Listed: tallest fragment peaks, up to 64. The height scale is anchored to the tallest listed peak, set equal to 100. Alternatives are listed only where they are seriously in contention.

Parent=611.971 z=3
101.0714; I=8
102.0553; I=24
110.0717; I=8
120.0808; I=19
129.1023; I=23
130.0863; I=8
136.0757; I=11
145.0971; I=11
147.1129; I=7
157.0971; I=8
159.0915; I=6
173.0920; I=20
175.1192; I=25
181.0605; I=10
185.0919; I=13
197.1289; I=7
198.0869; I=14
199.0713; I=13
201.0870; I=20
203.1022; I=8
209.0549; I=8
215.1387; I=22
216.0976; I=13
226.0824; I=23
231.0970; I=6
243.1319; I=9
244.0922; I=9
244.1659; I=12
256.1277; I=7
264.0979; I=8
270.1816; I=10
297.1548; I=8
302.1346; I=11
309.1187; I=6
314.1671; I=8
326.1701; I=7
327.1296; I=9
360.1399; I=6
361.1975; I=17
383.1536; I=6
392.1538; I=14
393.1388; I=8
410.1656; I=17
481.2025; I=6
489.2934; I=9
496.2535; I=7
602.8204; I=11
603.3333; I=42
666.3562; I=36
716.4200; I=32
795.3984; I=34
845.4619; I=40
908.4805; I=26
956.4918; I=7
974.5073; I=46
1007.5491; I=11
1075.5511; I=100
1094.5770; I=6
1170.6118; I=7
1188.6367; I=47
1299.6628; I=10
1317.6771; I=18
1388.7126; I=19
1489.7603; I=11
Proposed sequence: ENTTAELTEEINKWR
Match confidence: 0.99
Other contenders: none in contention
Modifications: none; Formula: C78H124N22O29; Theoretical neutral mass: 1832.8905 Da; Matched intensity: 62%; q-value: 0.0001; Source protein: Hyaluronan mediated motility receptor (HMMR, O75330); Protein's organism: Homo sapiens; Neutral mass: 1832.891 Da
Matched peaks: 102.0553 a1; 145.0971 internal TA-CO; 159.0915 Imm-W; 173.0920 internal TA; 175.1192 y1; 185.0919 internal TT-H2O; 197.1289 internal LT-H2O; 201.0870 internal AE; 203.1022 internal TT; 215.1387 internal LT; 216.0976 a2; 226.0824 b2-H2O; 231.0970 internal TE; 243.1319 internal EL; 244.0922 b2; 302.1346 internal TAE; 327.1296 b3-H2O; 360.1399 internal TEE; 361.1975 y2; 489.2934 y3; 603.3333 y4; 716.4200 y5; 845.4619 y6; 956.4918 y7-H2O; 974.5073 y7; 1075.5511 y8; 1188.6367 y9; 1299.6628 y10-H2O; 1317.6771 y10; 1388.7126 y11; 1489.7603 y12

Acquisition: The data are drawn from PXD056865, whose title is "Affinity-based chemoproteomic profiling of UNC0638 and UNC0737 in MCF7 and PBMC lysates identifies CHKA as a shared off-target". Biological source: Homo sapiens. Protein cleavage by trypsin. Measurements were performed with Q Exactive as the instrument. Processing: isotope clusters collapsed and converted to charge 1; other peaks left as measured.